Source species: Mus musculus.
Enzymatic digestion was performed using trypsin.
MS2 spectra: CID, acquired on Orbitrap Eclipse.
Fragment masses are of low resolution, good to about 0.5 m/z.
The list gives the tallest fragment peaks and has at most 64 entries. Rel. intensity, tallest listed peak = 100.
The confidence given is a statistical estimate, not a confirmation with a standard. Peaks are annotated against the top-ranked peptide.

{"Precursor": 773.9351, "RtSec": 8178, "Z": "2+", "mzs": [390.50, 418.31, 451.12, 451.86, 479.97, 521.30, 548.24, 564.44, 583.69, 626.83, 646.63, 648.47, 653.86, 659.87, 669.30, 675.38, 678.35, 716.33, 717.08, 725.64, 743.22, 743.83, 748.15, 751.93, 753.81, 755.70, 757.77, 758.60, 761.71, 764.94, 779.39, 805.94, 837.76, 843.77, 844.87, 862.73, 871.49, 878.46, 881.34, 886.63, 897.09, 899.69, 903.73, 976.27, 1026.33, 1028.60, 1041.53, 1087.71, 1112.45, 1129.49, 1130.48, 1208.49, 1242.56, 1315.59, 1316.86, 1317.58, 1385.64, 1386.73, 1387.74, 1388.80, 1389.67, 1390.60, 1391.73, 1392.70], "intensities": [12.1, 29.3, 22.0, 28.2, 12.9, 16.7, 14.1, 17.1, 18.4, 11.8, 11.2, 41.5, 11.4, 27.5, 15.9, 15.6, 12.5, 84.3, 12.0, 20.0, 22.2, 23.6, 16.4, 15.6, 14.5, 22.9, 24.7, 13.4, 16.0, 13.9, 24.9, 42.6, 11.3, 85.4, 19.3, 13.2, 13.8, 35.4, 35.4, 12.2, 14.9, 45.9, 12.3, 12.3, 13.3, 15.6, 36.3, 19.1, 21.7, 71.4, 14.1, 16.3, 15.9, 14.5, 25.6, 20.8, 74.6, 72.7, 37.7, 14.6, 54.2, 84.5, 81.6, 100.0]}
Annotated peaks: 669.30 = y5, 1028.60 = y8, 1129.49 = y9, 418.31 = b1, 648.47 = b3, 779.39 = b4, 878.46 = b5, 1041.53 = b6, 1112.45 = b7 or y9-17, 764.94 = prec-18(2+), 1130.48 = y9+i
Putative peptide: (+304.21)-ITEMVYAIFR - almost certain, 99%
Mods: a TMTpro tag on the N-terminus
Theoretical neutral mass: 1545.8550 Da
Precursor mass error: +0.4 ppm
Share of listed intensity explained: 18%
Cleavages seen: 6 of 9
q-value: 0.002
Species: Mus musculus
Neutral mass: 1545.856 Da
Order not shown by the fragments: A7-R10